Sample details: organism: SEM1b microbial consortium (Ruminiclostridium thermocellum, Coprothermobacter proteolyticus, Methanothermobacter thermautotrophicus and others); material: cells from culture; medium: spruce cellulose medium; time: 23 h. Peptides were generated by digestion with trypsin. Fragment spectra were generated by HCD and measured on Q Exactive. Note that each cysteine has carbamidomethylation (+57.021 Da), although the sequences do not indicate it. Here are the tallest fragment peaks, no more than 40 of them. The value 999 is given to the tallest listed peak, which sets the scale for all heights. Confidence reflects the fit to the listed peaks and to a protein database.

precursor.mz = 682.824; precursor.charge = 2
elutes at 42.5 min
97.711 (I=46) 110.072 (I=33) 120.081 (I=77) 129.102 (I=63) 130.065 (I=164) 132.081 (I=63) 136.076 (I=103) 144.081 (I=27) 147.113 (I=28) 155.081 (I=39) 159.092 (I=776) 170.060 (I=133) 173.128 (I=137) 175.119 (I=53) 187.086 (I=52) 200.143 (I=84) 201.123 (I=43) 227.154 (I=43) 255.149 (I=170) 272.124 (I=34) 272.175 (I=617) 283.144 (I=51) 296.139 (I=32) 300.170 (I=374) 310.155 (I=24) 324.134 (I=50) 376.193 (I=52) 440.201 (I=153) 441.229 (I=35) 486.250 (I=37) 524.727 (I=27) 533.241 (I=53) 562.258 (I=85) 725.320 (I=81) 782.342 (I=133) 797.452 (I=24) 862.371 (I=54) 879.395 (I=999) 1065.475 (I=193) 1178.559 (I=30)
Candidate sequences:
  WLWPGYGENSR (almost certain)
Modifications: none; Calculated monoisotopic mass: 1363.6309 Da; Bonds covered: 8 of 10; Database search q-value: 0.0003; Taxon: Acetivibrio thermocellus; Measured neutral mass: 1363.633 Da
Peaks accounted for:
136.076,Imm-Y
155.081,PG internal
159.092,Imm-W
175.119,y1
272.175,a2
300.170,b2
376.193,y3
440.201,y8^2
486.250,b3
524.727,y9-NH3^2
533.241,y9^2
562.258,y5
725.320,y6
782.342,y7
862.371,y8-NH3
879.395,y8
1065.475,y9
1178.559,y10